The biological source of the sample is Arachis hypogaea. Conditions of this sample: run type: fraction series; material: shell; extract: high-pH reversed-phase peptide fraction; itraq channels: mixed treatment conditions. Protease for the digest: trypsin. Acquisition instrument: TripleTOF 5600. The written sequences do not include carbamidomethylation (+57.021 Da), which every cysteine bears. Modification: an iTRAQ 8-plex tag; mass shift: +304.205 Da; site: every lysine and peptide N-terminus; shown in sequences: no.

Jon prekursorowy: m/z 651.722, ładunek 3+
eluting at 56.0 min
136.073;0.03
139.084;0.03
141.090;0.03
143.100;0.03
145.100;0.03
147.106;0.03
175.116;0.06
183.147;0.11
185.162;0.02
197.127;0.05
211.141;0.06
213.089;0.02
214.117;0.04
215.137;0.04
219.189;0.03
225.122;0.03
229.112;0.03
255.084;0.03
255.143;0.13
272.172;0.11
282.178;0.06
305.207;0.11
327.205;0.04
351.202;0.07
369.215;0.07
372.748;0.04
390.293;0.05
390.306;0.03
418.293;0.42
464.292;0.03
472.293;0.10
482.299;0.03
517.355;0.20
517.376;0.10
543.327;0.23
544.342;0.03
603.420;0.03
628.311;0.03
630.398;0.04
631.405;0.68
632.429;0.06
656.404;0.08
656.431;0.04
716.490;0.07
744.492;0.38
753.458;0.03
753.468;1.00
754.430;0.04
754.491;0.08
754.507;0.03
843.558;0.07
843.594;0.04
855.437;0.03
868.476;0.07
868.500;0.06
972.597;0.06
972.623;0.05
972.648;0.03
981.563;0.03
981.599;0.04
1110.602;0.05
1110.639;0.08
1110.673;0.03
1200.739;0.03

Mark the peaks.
{"y1": 175.12, "y2": 272.17, "y4": 472.29, "y5": 543.33, "y6": 656.40, "y7": 753.46, "y8": 868.50, "y9": 981.56, "y10": 1110.60, "b1": 418.29, "b2": 517.36, "b3": 631.41, "b4": 744.49, "b5": 843.56, "b6": 972.60, "y2-17": 255.14, "a1": 390.31, "a3": 603.42, "a4": 716.49, "int PL-28": 183.15, "int PL": 211.14, "int VN": 214.12, "int PLA": 282.18}

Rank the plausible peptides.
  IVNLVEIDPLASLPR | confident

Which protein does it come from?
U2A'/phosphoprotein 32 family A C-terminal domain-containing protein (Ahy_A04g019610, A0A445DG83), residues 100 to 114.

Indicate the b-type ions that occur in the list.
b1, b2, b3, b4, b5 and b6.